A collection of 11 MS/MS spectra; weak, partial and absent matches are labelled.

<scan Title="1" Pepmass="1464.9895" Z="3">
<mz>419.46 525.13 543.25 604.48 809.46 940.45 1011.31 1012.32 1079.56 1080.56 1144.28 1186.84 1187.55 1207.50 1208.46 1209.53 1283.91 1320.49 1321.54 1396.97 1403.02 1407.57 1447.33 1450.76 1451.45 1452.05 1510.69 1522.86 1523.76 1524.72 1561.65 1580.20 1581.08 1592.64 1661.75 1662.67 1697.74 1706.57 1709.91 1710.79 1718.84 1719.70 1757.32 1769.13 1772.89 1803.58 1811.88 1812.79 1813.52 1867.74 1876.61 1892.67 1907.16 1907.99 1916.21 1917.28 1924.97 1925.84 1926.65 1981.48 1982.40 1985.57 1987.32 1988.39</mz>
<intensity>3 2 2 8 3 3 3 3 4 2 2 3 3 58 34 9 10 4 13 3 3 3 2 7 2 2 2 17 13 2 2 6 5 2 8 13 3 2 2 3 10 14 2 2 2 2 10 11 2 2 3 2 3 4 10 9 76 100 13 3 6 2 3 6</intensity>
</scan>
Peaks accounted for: y6 809.46 | y7 940.45 | y8 1011.31 | y10 1207.50 | y10^2 604.48 | y11 1320.49 | y14 1697.74 | y19^2 1079.56 | y21^2 1186.84 | y29^2 1662.67 | y30^2 1719.70 | y33^2 1925.84 | y34^2 1982.40 | y36^3 1403.02 | b5 543.25 | b16 1892.67 | y30-18^2 1710.79 | y10 isotope 1208.46
Likeliest peptide: SVQDLPEWNYDGSSC[+47.9847]YQSQGSNSDTYLIPVAMFKDPFR - unlikely, 35%

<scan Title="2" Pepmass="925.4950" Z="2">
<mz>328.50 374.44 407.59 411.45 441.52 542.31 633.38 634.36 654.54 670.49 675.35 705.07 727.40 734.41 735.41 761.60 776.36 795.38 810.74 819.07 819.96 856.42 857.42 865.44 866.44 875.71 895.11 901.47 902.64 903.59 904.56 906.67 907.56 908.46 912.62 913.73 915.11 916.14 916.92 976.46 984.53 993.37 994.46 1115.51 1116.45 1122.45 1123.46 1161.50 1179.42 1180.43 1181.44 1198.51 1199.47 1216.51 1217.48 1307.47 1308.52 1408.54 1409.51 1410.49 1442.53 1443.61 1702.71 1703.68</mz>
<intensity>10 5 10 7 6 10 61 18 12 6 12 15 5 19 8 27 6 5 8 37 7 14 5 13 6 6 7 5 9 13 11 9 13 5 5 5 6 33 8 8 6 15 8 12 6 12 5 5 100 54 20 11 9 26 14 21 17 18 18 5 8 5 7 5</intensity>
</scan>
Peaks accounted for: y5 633.38 | y6 734.41 | y7 865.44 | y8 993.37 | y9 1122.45 | y10 1179.42 | y11 1307.47 | y11^2 654.54 | y12 1408.54 | y12^2 705.07 | y13^2 761.60 | y14^2 819.07 | y15^2 875.71 | b5 542.31 | b6 670.49 | b7 727.40 | b8 856.42 | b9 984.53 | b10 1115.51 | b11 1216.51 | b13 1442.53 | b14^2 795.38 | b15 1702.71 | y8-17 976.46 | y10-18 1161.50 | b11-18 1198.51 | prec-18^2 916.14 | y5 isotope 634.36 | y6 isotope 735.41 | b8 isotope 857.42 | y7 isotope 866.44 | y8 isotope 994.46 | b10 isotope 1116.45 | y9 isotope 1123.46 | y10 isotope 1180.43 | b11 isotope 1217.48 | y11 isotope 1308.52 | y12 isotope 1409.51 | b13 isotope 1443.61 | b15 isotope 1703.68
Likeliest peptide: VIDITKGEQMTPEFLK isolated at M+1 - confident, 99%

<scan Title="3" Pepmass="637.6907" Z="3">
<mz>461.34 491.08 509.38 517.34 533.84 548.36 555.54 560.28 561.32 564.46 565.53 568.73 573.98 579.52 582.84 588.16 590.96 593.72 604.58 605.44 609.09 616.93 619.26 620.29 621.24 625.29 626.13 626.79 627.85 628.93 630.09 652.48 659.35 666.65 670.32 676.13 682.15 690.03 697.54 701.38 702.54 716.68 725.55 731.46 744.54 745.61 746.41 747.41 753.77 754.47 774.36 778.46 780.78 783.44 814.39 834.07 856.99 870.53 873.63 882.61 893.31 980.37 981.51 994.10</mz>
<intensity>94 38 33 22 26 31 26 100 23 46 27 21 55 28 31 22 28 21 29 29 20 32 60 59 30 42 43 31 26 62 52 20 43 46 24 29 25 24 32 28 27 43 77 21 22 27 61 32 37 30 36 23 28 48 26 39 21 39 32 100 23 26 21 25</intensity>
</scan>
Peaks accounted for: y4 461.34 | y5 560.28 | y6 659.35 | y7 746.41 | y9^2 491.08 | y10^2 564.46 | b7 670.32 | b8 783.44 | b10^2 509.38 | b11^2 582.84 | b12^2 626.79 | b13^2 676.13 | b14^2 725.55 | b17^2 882.61 | y5 isotope 561.32 | y7 isotope 747.41
Likeliest peptide: KQLAGATIFSFSVVGAWK isolated at M+1 - confident, 99%
Protein match: Mitochondrial cytochrome c oxidase subunit VIc/VIIs domain-containing protein (BEMITA_LOCUS5535, A0A9P0F074); Protein's organism: Bemisia tabaci

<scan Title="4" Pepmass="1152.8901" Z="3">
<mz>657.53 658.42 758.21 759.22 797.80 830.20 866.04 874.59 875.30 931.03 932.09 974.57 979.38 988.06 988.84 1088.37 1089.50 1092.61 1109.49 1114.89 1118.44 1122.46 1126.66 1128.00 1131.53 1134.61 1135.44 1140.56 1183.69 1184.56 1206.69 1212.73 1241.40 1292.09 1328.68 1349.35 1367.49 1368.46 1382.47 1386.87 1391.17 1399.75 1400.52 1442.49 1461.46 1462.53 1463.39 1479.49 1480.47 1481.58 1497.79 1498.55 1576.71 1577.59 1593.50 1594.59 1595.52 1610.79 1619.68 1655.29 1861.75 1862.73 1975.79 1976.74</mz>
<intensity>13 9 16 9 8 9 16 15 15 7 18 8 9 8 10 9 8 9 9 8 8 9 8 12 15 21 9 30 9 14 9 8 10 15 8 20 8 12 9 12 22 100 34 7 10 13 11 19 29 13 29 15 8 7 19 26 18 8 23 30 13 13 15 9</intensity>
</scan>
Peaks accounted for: y7 758.21 | y9 974.57 | y10 1088.37 | y12 1382.47 | y13 1479.49 | y14 1594.59 | y14^2 797.80 | b12 1442.49 | b15^2 874.59 | b16^2 931.03 | b17 1975.79 | b17^2 988.84 | b19^2 1118.44 | b21^2 1241.40 | b23^2 1349.35 | b24^2 1399.75 | b26^2 1497.79 | y13-18 1461.46 | y13-17 1462.53 | y14-18 1576.71 | b7-17 830.20 | b17-18^2 979.38 | b19-18^2 1109.49 | y7 isotope 759.22 | y13-17 isotope 1463.39 | y14 isotope 1595.52 | b17 isotope 1976.74
Likeliest peptide: SILMC[+45.9877]RPTFFTVAYAIN[+0.9840]PYMNTDTPVDQAK isolated at M+2 - possible, 45% / SILMC[+45.9877]RPTFFTVAYAINPYMN[+0.9840]TDTPVDQAK isolated at M+2 - unlikely, 35% / SILMC[+45.9877]RPTFFTVAYAINPYMNTDTPVDQAK isolated at M+3 - unlikely, 10%
Protein match: N-dimethylarginine dimethylaminohydrolase (BEMITA_LOCUS1352, A0A9P0EY38); Protein's organism: Bemisia tabaci

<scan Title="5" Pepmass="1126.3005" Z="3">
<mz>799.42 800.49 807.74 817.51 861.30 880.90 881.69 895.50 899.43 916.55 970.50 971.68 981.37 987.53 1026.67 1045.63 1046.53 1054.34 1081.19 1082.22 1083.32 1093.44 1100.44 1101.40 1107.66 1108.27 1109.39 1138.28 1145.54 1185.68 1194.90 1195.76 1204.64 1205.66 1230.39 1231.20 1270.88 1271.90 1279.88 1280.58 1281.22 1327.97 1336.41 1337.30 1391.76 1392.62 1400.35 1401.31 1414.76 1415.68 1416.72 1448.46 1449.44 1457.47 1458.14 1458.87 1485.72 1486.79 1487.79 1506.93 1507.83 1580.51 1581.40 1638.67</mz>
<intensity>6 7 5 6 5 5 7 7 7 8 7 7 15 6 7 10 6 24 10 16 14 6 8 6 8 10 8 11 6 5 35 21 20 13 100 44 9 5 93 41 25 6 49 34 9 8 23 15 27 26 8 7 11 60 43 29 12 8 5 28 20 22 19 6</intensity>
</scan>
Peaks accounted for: y9 895.50 | y11 1107.66 | y12 1204.64 | y17^2 880.90 | y20^2 1045.63 | y21^2 1081.19 | y22^2 1138.28 | y23^2 1194.90 | y24^2 1230.39 | y25^2 1279.88 | y26^2 1336.41 | y27^2 1400.35 | y28^2 1457.47 | y29^2 1506.93 | y30^2 1580.51 | b7 817.51 | b8 916.55 | b9 987.53 | b10 1100.44 | y25-18^2 1270.88 | b8-17 899.43 | b9-17 970.50 | y19^2 or b18^2 981.37 | y14 or b13 1414.76 | b14 or y15 1485.72 | b10 isotope 1101.40 | y12 isotope 1205.66
Likeliest peptide: SQFVNQLVAINAEAEFKAPLPLVSLAAVLGHK isolated at M+2 - confident, 98%
Protein match: Voltage-dependent anion-selective channel (BEMITA_LOCUS10829, A0A9P0G139); Protein's organism: Bemisia tabaci

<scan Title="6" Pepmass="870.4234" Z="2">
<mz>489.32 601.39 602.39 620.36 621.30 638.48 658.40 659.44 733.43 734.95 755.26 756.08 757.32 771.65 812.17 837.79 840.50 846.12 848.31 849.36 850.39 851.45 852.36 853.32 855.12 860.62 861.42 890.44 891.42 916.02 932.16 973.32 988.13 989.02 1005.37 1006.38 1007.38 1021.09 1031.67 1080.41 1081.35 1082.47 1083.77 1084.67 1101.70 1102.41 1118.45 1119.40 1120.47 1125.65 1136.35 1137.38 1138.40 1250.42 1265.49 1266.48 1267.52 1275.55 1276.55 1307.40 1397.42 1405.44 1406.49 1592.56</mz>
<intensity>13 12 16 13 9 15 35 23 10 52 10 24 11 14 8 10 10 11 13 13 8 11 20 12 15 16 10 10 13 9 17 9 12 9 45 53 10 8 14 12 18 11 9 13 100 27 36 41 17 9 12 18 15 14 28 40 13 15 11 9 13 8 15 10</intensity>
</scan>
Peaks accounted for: y7 890.44 | y8 1005.37 | y9 1118.45 | y10 1265.49 | y12^2 755.26 | b5 620.36 | b6 733.43 | b7 848.31 | b12 1405.44 | prec-18^2 860.62
Likeliest peptide: LDLMFIDDEDVVWK isolated at M+2 - probable, 85%
Protein match: methionyl-tRNA formyltransferase (BEMITA_LOCUS9556, A0A9P0AG62); Protein's organism: Bemisia tabaci

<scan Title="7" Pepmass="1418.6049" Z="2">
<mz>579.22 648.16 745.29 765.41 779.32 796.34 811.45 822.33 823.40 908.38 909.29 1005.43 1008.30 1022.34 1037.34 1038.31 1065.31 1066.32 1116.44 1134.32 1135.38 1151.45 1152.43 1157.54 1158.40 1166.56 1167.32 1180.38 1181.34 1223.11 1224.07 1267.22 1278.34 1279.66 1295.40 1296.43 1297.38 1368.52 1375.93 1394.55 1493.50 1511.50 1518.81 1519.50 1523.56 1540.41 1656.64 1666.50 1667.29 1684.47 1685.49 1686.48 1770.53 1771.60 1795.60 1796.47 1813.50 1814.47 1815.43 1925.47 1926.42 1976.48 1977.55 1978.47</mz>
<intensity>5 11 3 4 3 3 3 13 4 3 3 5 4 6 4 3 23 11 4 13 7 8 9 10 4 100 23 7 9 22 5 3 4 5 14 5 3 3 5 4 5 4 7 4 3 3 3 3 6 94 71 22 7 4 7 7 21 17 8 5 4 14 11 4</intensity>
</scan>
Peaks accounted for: y5 579.22 | y6 765.41 | y7 822.33 | y8 1008.30 | y9 1065.31 | y10 1180.38 | y11 1295.40 | y11^2 648.16 | y14 1684.47 | y15 1813.50 | y16 1976.48 | y19^2 1166.56 | y20^2 1223.11 | y21^2 1279.66 | b9 1152.43 | b13 1656.64 | y11-17 1278.34 | y14-18 1666.50 | y15-18 1795.60 | y19-18^2 1157.54 | b8-18 1005.43 | b9-18 1134.32 | b11-18 1394.55 | b12-18 1523.56 | y7 isotope 823.40 | y9 isotope 1066.32 | y11 isotope 1296.43 | y14 isotope 1685.49 | y15 isotope 1814.47 | y16 isotope 1977.55
Likeliest peptide: YN[+0.9840]LLPEEYEPYEDDGWGWGDYPK - possible, 55% / YNLLPEEYEPYEDDGWGWGDYPK isolated at M+1 - unlikely, 35%
Protein match: NADH dehydrogenase [ubiquinone] 1 beta subcomplex subunit 8, mitochondrial (BEMITA_LOCUS602, A0A9P0EVJ9); Protein's organism: Bemisia tabaci

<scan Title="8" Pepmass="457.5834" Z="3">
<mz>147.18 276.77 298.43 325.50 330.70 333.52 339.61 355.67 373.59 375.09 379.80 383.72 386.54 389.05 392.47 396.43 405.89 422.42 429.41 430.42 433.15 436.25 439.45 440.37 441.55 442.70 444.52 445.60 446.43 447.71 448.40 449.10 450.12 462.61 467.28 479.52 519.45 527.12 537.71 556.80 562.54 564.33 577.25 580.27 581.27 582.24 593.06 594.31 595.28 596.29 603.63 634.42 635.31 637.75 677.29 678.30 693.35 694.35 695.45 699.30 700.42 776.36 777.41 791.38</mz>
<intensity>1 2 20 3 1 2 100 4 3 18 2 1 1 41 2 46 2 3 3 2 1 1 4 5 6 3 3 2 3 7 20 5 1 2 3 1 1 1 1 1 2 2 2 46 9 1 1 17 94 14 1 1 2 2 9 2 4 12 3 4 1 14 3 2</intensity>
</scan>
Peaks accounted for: y4 448.40 | y5 595.28 | y5^2 298.43 | y6 694.35 | y7 791.38 | y7^2 396.43 | y11^2 635.31 | b4 467.28 | b5 580.27 | b6 677.29 | b6^2 339.61 | b7 776.36 | b7^2 389.05 | y5-18 577.25 | b4-18 449.10 | b4-18 isotope 450.12 | b5 isotope 581.27 | y5 isotope 596.29 | b6 isotope 678.30 | y6 isotope 695.45 | b7 isotope 777.41
Likeliest peptide: THLDLPVFN[+0.9840]SVK - probable, 90%

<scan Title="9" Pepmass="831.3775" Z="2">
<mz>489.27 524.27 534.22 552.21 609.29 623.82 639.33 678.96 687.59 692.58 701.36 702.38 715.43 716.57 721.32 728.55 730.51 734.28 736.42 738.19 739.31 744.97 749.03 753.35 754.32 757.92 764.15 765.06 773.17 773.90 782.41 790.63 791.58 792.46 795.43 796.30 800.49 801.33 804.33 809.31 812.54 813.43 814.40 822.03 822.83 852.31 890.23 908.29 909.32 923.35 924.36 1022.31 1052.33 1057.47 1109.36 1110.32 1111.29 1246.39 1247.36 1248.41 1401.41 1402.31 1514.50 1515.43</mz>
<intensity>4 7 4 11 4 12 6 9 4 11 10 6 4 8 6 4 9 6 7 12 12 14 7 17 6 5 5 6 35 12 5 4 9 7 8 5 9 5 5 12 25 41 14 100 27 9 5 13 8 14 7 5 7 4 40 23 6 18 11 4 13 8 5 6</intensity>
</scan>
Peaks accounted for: y6 753.35 | y7 852.31 | y8 923.35 | y9 1052.33 | y10 1109.36 | y11 1246.39 | y11^2 623.82 | y13^2 744.97 | y14^2 795.43 | b5 552.21 | b6 609.29 | b7 738.19 | b8 809.31 | b9 908.29 | b10 1022.31 | b13 1401.41 | b13^2 701.36 | b14 1514.50 | b5-18 534.22 | b7-17 721.32 | b9-18 890.23 | a5 524.27 | prec-18^2 822.03 | y6 isotope 754.32 | b9 isotope 909.32 | y8 isotope 924.36 | y10 isotope 1110.32 | y11 isotope 1247.36 | b13 isotope 1402.31 | b14 isotope 1515.43
Likeliest peptide: ATNQHGEAVNTC[+45.9877]EIK isolated at M+1 - confident, 99%
Protein match: non-specific serine/threonine protein kinase (BEMITA_LOCUS3582, A0A9P0G4C6); Protein's organism: Bemisia tabaci

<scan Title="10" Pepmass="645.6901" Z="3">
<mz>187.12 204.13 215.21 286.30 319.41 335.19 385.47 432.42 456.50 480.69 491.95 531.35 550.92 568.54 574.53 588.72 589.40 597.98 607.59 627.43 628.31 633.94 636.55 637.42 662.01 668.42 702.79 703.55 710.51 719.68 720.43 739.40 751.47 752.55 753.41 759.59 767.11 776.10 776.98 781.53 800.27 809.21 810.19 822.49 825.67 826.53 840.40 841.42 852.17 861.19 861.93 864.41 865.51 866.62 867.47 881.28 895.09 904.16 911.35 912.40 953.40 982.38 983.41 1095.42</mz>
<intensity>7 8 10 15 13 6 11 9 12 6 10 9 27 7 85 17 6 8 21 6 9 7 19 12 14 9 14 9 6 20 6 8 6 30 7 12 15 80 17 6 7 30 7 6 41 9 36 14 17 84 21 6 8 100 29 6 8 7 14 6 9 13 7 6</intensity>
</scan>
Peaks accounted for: y2 204.13 | y4 432.42 | y5 531.35 | y6 668.42 | y9 911.35 | y9^2 456.50 | y10 982.38 | y10^2 491.95 | y12^2 597.98 | y13^2 662.01 | y14^2 719.68 | y15^2 776.10 | y16^2 825.67 | y16^3 550.92 | y17^2 861.19 | y17^3 574.53 | y18^3 607.59 | b2 215.21 | b9 953.40 | b14^2 702.79 | b15^2 752.55 | b16^2 809.21 | b17^2 866.62 | b18^2 895.09 | y14-18^2 710.51 | y15-18^2 767.11 | y17-18^2 852.17 | y8 or b8 840.40 | y9 isotope 912.40 | y10 isotope 983.41
Likeliest peptide: DVAVIDKVIAAGDHVIN[+0.9840]GK - confident, 98%
Protein match: RRM domain-containing protein (BEMITA_LOCUS4238, A0A9P0A3G1); Protein's organism: Bemisia tabaci

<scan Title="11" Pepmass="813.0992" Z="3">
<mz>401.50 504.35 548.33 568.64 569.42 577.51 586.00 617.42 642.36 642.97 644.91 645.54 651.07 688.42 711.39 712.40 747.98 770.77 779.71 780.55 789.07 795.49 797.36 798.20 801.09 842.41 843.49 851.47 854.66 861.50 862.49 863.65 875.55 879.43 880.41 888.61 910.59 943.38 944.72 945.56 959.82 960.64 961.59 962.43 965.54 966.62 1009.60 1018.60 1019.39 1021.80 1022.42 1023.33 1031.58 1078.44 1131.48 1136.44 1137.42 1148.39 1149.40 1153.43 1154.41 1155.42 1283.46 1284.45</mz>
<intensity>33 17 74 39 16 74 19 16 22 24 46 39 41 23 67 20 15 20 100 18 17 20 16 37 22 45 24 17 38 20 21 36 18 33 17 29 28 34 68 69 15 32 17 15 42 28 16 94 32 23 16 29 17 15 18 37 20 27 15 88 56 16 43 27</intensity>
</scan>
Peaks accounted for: y4 504.35 | y5 617.42 | y6 688.42 | y7 851.47 | y8 965.54 | y9 1078.44 | y11^2 644.91 | y14^2 779.71 | b7 879.43 | b10 1148.39 | b7-18 861.50 | b7-17 862.49 | b7 isotope 880.41 | y8 isotope 966.62 | b10 isotope 1149.40
Likeliest peptide: EFVLENFPATPILNYALEVEK isolated at M+1 - probable, 90%
Protein match: ATP-citrate synthase (BEMITA_LOCUS6533, A0A7S5LK56); Protein's organism: Bemisia tabaci

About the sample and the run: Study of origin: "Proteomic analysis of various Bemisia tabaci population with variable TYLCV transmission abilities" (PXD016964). Taxonomy: Bemisia tabaci. Sample details: material: whole adult insects; medium: cotton seedlings. Peptides were produced with trypsin as the protease. MS used: LTQ Orbitrap Velos. Fragment tolerance: 0.5 m/z.